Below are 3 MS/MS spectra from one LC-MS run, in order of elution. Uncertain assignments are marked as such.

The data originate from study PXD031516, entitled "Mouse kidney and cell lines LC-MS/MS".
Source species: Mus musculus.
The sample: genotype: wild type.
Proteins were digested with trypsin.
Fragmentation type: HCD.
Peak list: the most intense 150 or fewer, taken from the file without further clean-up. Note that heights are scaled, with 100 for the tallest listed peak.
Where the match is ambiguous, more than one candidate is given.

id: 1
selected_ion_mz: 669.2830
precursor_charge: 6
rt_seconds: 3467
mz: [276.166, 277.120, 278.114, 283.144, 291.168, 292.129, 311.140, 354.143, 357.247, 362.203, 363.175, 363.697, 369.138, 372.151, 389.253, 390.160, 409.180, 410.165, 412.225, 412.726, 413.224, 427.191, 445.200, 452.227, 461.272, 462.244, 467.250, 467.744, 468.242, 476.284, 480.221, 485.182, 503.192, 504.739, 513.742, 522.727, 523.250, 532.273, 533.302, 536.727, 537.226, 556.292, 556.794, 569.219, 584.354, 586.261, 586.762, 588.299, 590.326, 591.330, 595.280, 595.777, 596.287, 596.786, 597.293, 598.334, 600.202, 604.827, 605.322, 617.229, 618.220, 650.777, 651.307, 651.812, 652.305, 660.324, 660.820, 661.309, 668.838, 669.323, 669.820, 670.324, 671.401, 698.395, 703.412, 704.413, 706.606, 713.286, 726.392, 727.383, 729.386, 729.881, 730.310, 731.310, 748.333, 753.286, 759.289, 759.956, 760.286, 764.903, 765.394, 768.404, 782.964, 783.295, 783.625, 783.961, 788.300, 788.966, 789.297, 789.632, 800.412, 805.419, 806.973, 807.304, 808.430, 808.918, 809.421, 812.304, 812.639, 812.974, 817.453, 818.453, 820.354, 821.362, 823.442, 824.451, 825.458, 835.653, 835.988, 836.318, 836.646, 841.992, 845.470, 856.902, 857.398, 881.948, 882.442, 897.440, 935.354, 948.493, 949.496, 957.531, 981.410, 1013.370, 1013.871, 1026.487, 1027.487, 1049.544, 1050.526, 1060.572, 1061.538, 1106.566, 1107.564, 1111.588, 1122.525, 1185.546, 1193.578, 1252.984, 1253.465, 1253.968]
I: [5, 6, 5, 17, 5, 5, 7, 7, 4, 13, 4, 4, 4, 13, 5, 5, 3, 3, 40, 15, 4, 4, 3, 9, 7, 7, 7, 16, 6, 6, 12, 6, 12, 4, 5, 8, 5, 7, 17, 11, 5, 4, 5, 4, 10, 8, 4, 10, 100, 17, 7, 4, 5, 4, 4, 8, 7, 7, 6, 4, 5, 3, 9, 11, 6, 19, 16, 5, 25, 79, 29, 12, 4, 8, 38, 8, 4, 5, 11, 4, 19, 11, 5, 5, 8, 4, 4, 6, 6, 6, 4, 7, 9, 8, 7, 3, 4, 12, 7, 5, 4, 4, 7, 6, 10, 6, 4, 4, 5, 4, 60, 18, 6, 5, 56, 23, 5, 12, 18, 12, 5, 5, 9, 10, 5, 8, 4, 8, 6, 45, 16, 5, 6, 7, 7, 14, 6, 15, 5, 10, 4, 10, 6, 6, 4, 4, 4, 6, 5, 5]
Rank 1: AAEAHPQDDHVEEEC(+57.02)FHDC(+57.02)SASFEEEQPGAHVAGSK with an M+3 precursor
Assignment confidence: fairly high, 90%
Intensity explained: 25%; Organism: Mus musculus; Order taken from the database: A1-H5, P6-D8, D9-H10, E13-D18, A21-Q27, G29-A30, G34-K36
What each peak is: 291.168 (y3+) | 362.203 (y4+) | 461.272 (y5+) | 598.334 (y6+) | 726.392 (y8+) | 363.697 (y8++) | 823.442 (y9+) | 412.225 (y9++) | 480.221 (b5+) | 820.354 (b8+) | 536.727 (b10++) | 586.261 (b11++) | 650.777 (b12++) | 706.606 (b18+++) | 759.956 (b19+++) | 788.966 (b20+++) | 467.250 (y10-H2O++) | 467.744 (y10-NH3++) | 661.309 (y13-NH3++) | 856.902 (y17-H2O++) | 1252.984 (b22-H2O++) | 1253.465 (b22-NH3++) | 452.227 (a5+) | 363.175 (HPQ internal) | 409.180 (AEAH internal) | 462.244 (PGAHV internal) | 412.726 (y9++ 13C) | 413.224 (y9++ 13C2) | 468.242 (y10-NH3++ 13C) | 537.226 (b10++ 13C) | 586.762 (b11++ 13C) | 760.286 (b19+++ 13C) | 789.297 (b20+++ 13C) | 789.632 (b20+++ 13C2) | 821.362 (b8+ 13C) | 824.451 (y9+ 13C) | 825.458 (y9+ 13C2) | 857.398 (y17-H2O++ 13C) | 1253.968 (b22-NH3++ 13C)

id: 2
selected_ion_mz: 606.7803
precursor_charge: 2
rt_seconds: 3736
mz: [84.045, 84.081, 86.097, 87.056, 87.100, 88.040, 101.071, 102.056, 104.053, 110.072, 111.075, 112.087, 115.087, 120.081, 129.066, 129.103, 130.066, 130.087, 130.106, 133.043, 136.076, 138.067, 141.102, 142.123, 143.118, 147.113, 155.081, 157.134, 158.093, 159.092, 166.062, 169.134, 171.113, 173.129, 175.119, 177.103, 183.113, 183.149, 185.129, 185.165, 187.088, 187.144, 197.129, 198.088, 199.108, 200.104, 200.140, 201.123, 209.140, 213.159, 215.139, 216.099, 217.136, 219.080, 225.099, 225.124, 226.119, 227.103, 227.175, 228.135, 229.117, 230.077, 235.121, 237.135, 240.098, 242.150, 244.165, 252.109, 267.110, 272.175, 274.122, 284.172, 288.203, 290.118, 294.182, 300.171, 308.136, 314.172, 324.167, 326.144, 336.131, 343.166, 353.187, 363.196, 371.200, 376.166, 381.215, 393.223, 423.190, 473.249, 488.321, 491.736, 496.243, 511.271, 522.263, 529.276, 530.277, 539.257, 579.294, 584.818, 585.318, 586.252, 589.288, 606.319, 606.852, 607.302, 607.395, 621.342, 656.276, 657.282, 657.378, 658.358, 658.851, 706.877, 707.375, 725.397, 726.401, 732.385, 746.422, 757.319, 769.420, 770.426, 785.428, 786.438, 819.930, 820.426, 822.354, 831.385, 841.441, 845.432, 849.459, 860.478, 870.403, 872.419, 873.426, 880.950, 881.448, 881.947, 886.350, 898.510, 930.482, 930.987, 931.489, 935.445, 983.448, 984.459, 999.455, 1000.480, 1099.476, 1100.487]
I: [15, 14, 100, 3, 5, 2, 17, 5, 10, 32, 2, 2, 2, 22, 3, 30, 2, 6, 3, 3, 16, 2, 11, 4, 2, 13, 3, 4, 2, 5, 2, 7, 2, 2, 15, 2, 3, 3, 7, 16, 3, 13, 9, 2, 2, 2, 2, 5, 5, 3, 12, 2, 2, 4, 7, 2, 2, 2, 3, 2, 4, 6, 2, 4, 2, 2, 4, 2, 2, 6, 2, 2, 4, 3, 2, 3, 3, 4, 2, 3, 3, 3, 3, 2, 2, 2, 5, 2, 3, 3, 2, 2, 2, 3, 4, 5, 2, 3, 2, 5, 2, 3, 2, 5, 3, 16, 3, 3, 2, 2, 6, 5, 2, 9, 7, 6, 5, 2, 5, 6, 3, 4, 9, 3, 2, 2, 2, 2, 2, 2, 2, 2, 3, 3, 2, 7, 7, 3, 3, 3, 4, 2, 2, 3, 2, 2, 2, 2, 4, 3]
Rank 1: IN(+0.98)NITC(+57.02)DSFK
Assignment confidence: medium, 80%
Next best: INN(+0.98)ITC(+57.02)DSFK - very low, 15%
Organism: Mus musculus
What each peak is (first sequence): 147.113 (y1+) | 294.182 (y2+) | 381.215 (y3+) | 496.243 (y4+) | 656.276 (y5+) | 757.319 (y6+) | 870.403 (y7+) | 1099.476 (y9+) | 229.117 (b2+) | 343.166 (b3+) | 129.103 (y1-H2O+) | 130.087 (y1-NH3+) | 201.123 (a2+) | 84.081 (imm(K-NH3)) | 86.097 (imm(L/I)) | 87.056 (imm(N)) | 88.040 (imm(D)) | 120.081 (imm(F)) | 133.043 (imm(C(cam))) | 87.100 (imm(L/I) 13C) | 130.106 (y1-H2O+ 13C) | 1100.487 (y9+ 13C)

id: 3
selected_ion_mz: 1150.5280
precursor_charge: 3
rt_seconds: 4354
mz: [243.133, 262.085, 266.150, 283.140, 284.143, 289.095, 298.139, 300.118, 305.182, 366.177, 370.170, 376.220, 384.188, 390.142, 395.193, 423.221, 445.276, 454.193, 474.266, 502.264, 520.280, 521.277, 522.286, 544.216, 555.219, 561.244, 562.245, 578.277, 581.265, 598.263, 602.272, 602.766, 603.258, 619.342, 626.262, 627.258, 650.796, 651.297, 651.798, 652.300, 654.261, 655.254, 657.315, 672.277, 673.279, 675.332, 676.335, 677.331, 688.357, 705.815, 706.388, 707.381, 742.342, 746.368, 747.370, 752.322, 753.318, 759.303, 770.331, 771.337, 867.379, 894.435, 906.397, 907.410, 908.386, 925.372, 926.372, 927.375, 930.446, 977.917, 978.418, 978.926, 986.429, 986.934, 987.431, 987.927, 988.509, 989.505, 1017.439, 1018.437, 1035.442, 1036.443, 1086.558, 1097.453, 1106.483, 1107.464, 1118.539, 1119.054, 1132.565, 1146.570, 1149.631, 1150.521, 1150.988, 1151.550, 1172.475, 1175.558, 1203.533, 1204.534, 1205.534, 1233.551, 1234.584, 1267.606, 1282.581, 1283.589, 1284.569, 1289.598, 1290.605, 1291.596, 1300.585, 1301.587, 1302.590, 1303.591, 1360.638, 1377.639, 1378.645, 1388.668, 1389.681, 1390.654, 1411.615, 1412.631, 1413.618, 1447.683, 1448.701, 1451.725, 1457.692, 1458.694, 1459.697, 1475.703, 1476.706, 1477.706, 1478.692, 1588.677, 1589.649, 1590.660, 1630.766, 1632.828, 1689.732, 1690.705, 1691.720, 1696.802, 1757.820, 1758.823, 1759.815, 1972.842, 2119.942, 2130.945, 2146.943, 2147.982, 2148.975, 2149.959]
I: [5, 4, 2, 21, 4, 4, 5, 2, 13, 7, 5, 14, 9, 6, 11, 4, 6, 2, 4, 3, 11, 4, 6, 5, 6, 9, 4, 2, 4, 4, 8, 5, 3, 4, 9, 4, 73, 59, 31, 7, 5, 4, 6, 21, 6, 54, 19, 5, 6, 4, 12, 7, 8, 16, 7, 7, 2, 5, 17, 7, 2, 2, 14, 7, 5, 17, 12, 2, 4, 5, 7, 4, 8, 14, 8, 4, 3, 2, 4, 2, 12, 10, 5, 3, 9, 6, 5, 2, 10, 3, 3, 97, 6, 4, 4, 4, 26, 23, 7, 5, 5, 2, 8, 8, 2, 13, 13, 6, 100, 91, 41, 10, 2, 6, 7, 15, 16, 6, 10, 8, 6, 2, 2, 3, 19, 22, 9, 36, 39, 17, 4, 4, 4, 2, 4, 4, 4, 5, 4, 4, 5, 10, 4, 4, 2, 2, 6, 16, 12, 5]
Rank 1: LESESSHPPPLDVSPGQTC(+57.02)QPPAEC(+57.02)APSDATGK with an M+3 precursor
Assignment confidence: fairly high, 85%
Next best: LESESSHPPPLDVSPGQTC(+57.02)Q(+0.98)PPAEC(+57.02)APSDATGK with an M+2 precursor - very low, 5%; LESESSHPPPLDVSPGQ(+0.98)TC(+57.02)QPPAEC(+57.02)APSDATGK with an M+2 precursor - very low, 5%
Intensity explained: 72%; Organism: Mus musculus; Order taken from the database: L1-E2, S3-H7, P9-D12, P15-Q17, C19-Q20, S28-D29, T31-K33
What each peak is (first sequence): 305.182 (y3+) | 376.220 (y4+) | 578.277 (y6+) | 675.332 (y7+) | 746.368 (y8+) | 906.397 (y9+) | 1035.442 (y10+) | 1106.483 (y11+) | 1203.533 (y12+) | 602.272 (y12++) | 1300.585 (y13+) | 650.796 (y13++) | 1588.677 (y15+) | 1689.732 (y16+) | 986.429 (y19++) | 243.133 (b2+) | 770.331 (b7+) | 867.379 (b8+) | 1289.598 (b12+) | 1388.668 (b13+) | 1475.703 (b14+) | 1757.820 (b17+) | 657.315 (y7-H2O+) | 1017.439 (y10-H2O+) | 1282.581 (y13-H2O+) | 1411.615 (y14-NH3+) | 705.815 (y14-H2O++) | 977.917 (y19-NH3++) | 1233.551 (y24-NH3++) | 752.322 (b7-H2O+) | 1457.692 (b14-H2O+) | 742.342 (a7+) | 262.085 (TC(+57.02) internal) | 266.150 (PPA internal) | 283.140 (PGQ internal) | 289.095 (C(+57.02)Q internal) | 298.139 (PAE internal) | 300.118 (PSD internal) | 370.170 (SPGQ internal) | 384.188 (PGQT internal) | 390.142 (QTC(+57.02) internal) | 395.193 (PPAE internal) | 423.221 (PPLD internal) | 520.280 (PPPLD internal) | 544.216 (PGQTC(+57.02) internal) | 555.219 (PPAEC(+57.02) internal) | 619.342 (PPPLDV internal) | 626.262 (PPAEC(+57.02)A internal) | 672.277 (PGQTC(+57.02)Q internal) | 284.143 (PGQ internal 13C) | 651.297 (y13++ 13C) | 651.798 (y13++ 13C2) | 652.300 (y13++ 13C3) | 673.279 (PGQTC(+57.02)Q internal 13C) | 676.335 (y7+ 13C) | 747.370 (y8+ 13C) | 771.337 (b7+ 13C) | 978.418 (y19-NH3++ 13C) | 978.926 (y19-NH3++ 13C2) | 986.934 (y19++ 13C) | 987.431 (y19++ 13C2) | 987.927 (y19++ 13C3) | 1018.437 (y10-H2O+ 13C) | 1036.443 (y10+ 13C) | 1204.534 (y12+ 13C) | 1205.534 (y12+ 13C2) | 1283.589 (y13-H2O+ 13C) | 1290.605 (b12+ 13C) | 1301.587 (y13+ 13C) | 1302.590 (y13+ 13C2) | 1303.591 (y13+ 13C3) | 1389.681 (b13+ 13C) | 1412.631 (y14-NH3+ 13C) | 1458.694 (b14-H2O+ 13C) | 1459.697 (b14-H2O+ 13C2) | 1476.706 (b14+ 13C) | 1477.706 (b14+ 13C2) | 1758.823 (b17+ 13C) | 1759.815 (b17+ 13C2)